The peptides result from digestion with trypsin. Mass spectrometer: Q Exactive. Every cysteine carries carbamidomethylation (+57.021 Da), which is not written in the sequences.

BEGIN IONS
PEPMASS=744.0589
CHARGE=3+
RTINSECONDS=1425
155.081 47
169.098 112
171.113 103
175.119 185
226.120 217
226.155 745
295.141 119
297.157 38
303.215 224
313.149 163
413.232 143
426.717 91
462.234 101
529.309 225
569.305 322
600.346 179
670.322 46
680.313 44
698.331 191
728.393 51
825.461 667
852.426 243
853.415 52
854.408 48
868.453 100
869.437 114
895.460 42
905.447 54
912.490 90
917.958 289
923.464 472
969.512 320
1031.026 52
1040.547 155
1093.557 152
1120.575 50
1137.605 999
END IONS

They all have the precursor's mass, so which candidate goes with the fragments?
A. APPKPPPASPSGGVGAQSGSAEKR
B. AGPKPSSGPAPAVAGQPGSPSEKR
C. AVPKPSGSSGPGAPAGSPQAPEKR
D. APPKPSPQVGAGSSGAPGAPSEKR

Select C (AVPKPSGSSGPGAPAGSPQAPEKR). For the b and y ions, the match counts are 3 for A, 3 for B, 16 for C and 5 for D.

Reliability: 99%
Fragment assignments: internal GP (155.081); internal AP (169.098); b(2) (171.113); y(1) (175.119); internal PQ (226.120); internal PK (226.155); internal SPQ-18 (295.141); internal PQA (297.157); y(2) (303.215); internal SPQ (313.149); y(7)^2 (413.232); y(4) (529.309); y(11)^2 (569.305); y(5) (600.346); y(7) (825.461); b(10) (868.453); y(19)^2 (869.437); y(8)-17 (895.460); y(8) (912.490); y(20)^2 (917.958); y(9) (969.512); y(10) (1040.547); b(13) (1093.557); y(11)-17 (1120.575); y(11) (1137.605)